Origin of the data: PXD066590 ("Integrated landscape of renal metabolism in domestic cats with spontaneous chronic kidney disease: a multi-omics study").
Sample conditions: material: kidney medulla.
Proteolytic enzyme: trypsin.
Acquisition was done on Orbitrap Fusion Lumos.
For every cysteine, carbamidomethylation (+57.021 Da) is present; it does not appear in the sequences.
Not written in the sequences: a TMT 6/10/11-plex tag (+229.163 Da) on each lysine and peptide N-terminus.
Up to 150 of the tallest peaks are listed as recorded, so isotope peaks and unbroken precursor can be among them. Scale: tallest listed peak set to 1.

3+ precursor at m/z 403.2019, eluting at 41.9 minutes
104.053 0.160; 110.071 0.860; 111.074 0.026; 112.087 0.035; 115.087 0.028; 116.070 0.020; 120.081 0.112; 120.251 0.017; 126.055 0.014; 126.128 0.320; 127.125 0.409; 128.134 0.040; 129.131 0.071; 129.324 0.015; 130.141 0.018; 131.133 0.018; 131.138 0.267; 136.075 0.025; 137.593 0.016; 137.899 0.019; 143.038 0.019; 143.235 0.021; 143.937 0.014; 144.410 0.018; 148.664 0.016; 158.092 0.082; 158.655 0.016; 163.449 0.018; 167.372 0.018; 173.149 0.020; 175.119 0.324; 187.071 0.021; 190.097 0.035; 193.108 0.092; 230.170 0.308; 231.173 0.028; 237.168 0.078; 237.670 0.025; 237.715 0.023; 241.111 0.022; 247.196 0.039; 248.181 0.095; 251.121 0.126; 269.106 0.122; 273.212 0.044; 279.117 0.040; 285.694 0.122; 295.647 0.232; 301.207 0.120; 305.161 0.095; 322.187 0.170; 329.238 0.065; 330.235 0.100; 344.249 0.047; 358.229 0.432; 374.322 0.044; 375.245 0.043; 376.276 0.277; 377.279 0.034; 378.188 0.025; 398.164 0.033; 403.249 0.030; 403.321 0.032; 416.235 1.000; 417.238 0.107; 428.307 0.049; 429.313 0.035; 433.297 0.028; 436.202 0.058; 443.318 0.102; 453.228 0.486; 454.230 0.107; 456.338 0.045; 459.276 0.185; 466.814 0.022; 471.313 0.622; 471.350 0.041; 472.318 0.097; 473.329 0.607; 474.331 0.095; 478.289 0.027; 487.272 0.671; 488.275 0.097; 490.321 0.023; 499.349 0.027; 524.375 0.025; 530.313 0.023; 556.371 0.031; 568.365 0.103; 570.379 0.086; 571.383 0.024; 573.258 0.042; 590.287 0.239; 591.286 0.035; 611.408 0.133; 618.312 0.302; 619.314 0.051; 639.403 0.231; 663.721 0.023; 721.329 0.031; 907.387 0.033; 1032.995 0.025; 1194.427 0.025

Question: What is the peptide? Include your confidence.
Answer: ADAMHMFR
Confidence: 99%
Other candidates: n/a

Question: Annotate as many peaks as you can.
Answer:
- 104.053: immonium M
- 110.071: immonium H
- 111.074: immonium H 13C
- 112.087: immonium R-NH3
- 120.081: immonium F
- 126.128: tag reporter
- 127.125: tag reporter
- 128.134: tag reporter
- 129.131: tag reporter
- 130.141: tag reporter
- 131.133: tag reporter
- 131.138: tag reporter
- 158.092: y1-NH3
- 175.119: y1
- 187.071: int DA
- 230.170: whole tag
- 231.173: whole tag 13C
- 241.111: int MH-CO
- 251.121: int MF-CO
- 269.106: int MH
- 273.212: a1
- 279.117: int MF
- 295.647: y4++
- 301.207: b1
- 305.161: y2-NH3
- 322.187: y2
- 378.188: b5++
- 416.235: b2
- 417.238: b2 13C
- 436.202: y3-NH3
- 453.228: y3
- 454.230: y3 13C
- 459.276: a3
- 487.272: b3
- 488.275: b3 13C
- 573.258: y4-NH3
- 590.287: y4
- 591.286: y4 13C
- 618.312: b4
- 619.314: b4 13C
- 721.329: y5
- 907.387: y7

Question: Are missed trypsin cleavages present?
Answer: No, none.

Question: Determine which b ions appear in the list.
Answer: b1, b2, b3, b4 and b5.

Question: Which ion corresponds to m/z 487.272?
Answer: The peak at m/z 487.272 comes from b3, that is, the first 3 residues (ADA), charge 1+.

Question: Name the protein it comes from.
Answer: Sodium/mannose cotransporter SLC5A10 (SPNS2, A0ABI7Y037), residues 403 to 410.